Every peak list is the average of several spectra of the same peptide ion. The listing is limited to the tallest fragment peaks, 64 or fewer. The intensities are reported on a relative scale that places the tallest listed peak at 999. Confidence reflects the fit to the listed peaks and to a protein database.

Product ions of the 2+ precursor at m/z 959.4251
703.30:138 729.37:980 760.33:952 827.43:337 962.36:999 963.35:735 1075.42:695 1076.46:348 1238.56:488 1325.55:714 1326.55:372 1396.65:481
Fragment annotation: [(703.30, "y_6"), (760.33, "y_7 +G"), (962.36, "y_9 +SD"), (1075.42, "y_10 +L"), (1238.56, "y_11 +Y"), (1325.55, "y_12 +S"), (1396.65, "y_13 +A"), (963.35, "y_9 13C"), (1076.46, "y_10 13C"), (1326.55, "y_12 13C")]
Interpretation: M[Oxidation]VQM[Oxidation]ASYLSDGSANQQR
How sure: 0.90
Calculated monoisotopic mass: 1916.8357 Da
Matched intensity: 82%
Bonds covered: 7 of 16
Residues the ladder does not order: M1-M4, S9-D10, S12-R17

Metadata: Taxon: Zea mays. Fragmentation: HCD. Fragment masses are of low resolution, good to about 0.5 m/z.